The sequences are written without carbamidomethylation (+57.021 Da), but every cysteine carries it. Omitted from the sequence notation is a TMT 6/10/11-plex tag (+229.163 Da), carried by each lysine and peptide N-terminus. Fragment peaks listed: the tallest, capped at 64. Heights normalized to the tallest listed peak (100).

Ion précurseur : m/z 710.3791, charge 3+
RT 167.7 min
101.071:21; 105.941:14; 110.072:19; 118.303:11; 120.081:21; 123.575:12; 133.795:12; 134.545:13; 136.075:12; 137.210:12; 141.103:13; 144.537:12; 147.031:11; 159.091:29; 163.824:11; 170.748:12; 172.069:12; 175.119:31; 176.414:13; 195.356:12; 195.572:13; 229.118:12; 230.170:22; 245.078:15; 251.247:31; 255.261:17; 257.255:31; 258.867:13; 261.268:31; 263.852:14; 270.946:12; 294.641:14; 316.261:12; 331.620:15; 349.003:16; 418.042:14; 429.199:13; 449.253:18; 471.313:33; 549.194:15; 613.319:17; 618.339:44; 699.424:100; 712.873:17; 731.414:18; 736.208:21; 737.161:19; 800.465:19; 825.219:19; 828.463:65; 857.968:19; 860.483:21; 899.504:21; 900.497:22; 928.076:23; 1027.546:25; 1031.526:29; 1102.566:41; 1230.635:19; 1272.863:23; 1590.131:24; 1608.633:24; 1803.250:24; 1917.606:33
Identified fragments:
* 175.119 = y1 +R
* 618.339 = y5
* 731.414 = y6 +I
* 1031.526 = y9 +GDQ
* 1102.566 = y10 +A
* 1230.635 = y11 +Q
* 471.313 = b2 +QI
* 699.424 = b4 +LD
* 828.463 = b5 +E
* 899.504 = b6 +A
* 800.465 = a5
* 429.199 = int(LDEA)
* 101.071 = immonium Q
* 230.170 = tag ion
Top candidate: QILDEAQAGDQIGCLLR
Est. probability: 99%
Alternatives: -
Calculated mass: 2128.1149 Da
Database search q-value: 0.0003
From protein: Elongation factor Tu, mitochondrial (MGAL_10B052720, A0A8B6EGY0)
Taxon: Mytilus galloprovincialis
Residues whose order the peaks leave open: Q1-I2, L3-D4, G9-Q11, G13-L16

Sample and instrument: Sample species: Mytilus galloprovincialis. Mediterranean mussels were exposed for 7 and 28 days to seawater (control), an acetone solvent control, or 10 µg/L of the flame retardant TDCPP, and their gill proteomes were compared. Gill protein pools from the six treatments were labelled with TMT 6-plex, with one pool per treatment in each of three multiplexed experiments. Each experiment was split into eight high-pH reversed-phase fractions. Sample details: run type: fraction series; material: gills; mixed conditions: control, solvent control (acetone) and TDCPP 10 µg/L at 7 and 28 days; extract: high pH reversed-phase peptide fraction; fraction: fraction 4. Proteolysis: trypsin. Recorded on LTQ Orbitrap Elite.